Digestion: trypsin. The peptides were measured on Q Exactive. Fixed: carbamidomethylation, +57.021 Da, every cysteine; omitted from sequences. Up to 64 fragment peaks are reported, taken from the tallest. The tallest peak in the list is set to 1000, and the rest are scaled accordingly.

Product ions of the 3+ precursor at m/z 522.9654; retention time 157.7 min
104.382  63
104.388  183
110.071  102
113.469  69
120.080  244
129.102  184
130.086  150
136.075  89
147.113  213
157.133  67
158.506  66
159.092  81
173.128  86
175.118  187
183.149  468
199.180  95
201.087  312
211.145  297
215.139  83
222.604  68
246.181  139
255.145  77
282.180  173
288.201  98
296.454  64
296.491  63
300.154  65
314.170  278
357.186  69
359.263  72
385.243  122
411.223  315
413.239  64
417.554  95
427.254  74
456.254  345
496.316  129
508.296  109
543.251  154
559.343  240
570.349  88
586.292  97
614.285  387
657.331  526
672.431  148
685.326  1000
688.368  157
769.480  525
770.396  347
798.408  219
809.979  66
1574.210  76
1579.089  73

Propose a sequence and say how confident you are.
AERGEAALPLAELVK (confident)

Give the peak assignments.
y1-H2O = 129.102 | y1-NH3 = 130.086 | y1 = 147.113 | b2 = 201.087 | y2 = 246.181 | ALP internal = 282.180 | LAE internal = 314.170 | b3 = 357.186 | y3 = 359.263 | y7 2+ = 385.243 | PLAE internal = 411.223 | AELV internal = 413.239 | LAEL internal = 427.254 | b5 = 543.251 | y5 = 559.343 | a6 = 586.292 | b6 = 614.285 | a7 = 657.331 | y6 = 672.431 | b7 = 685.326 | y7 = 769.480 | b8 = 798.408

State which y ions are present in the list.
y1, y2, y3, y5, y6 and y7.

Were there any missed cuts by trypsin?
Missed sites: 1, after R3.

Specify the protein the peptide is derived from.
ADP-L-glycero-D-manno-heptose-6-epimerase (hldD, Q7WGU9), residues 260 to 274.